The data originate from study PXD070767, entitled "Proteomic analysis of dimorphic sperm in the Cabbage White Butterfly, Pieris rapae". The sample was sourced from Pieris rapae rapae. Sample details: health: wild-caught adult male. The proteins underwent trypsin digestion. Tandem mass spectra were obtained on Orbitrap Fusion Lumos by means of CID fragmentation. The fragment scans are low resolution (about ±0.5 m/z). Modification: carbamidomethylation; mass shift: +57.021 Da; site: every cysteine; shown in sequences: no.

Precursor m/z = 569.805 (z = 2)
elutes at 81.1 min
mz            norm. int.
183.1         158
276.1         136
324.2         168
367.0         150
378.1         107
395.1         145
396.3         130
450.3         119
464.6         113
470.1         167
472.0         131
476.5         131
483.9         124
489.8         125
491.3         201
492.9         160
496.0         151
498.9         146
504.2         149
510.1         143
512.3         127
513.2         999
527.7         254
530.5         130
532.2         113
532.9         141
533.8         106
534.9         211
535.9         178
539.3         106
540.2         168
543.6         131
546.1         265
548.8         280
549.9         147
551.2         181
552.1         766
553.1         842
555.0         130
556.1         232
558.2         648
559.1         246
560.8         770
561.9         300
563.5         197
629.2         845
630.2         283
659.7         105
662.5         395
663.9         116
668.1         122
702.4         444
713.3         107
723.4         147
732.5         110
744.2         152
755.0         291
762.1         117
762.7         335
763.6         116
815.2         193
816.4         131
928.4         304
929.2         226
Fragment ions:
ion	m/z
y3+	395.1
y4+	558.2
y5+	629.2
y6+	815.2
y7+	928.4
y8++	513.2
b3+	324.2
b4+	510.1
b6+	744.2
y3-NH3+	378.1
a2+	183.1
prec-H2O++	560.8
y4+ iso1	559.1
y5+ iso1	630.2
y6+ iso1	816.4
Hits:
* LPLWAYYGR 0.99
Modifications: none; Bond coverage: 6 of 8; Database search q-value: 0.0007